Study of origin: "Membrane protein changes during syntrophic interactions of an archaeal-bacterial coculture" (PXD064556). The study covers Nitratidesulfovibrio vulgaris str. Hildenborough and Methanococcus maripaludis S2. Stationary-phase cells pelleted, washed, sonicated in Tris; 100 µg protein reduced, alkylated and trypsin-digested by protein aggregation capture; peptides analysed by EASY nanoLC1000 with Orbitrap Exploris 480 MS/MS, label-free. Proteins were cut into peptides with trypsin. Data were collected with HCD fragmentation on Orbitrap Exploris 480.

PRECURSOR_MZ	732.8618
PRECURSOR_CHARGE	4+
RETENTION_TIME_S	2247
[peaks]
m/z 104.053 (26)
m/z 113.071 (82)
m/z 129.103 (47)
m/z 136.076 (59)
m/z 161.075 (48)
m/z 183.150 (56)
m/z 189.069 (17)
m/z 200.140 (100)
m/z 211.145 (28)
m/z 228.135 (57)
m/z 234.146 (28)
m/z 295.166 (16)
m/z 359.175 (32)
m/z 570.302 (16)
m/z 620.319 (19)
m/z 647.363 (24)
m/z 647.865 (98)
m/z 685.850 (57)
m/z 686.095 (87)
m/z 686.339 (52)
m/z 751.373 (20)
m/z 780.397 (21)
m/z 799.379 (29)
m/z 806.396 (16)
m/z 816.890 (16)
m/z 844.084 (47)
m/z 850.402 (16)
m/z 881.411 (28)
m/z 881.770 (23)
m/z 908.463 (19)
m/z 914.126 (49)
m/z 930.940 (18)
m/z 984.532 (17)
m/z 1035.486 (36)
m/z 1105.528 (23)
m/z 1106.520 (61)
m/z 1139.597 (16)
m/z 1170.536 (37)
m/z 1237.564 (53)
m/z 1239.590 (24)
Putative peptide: GMPLNAELNKVEMYVSDEKDFNAVSK
Confidence in the match: 0.90
Modifications: none; Elemental formula: C127H202N32O43S2; Theoretical neutral mass: 2927.4045 Da; Mass error: +4.6 ppm; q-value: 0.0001; Protein match: Valine--tRNA ligase (valS, Q6LZP0); Residues: 751-776; Protein's organism: Methanococcus maripaludis; Neutral mass: 2927.418 Da; Stretches of unproven order: G1-M2, N5-K10, Y14-V15, S16-K19, D20-V24, S25-K26
Marked peaks:
104.05	imm(M)
129.10	y1-H2O
136.08	imm(Y)
161.08	a2
189.07	b2
234.15	y2
647.36	y6-H2O
685.85	y24^4
686.10	y24^4 iso1
751.37	y13^2
780.40	y7
816.89	y14^2
844.08	y22^3
881.41	y15^2
881.77	y23^3
914.13	y24^3
930.94	y16^2
1239.59	y11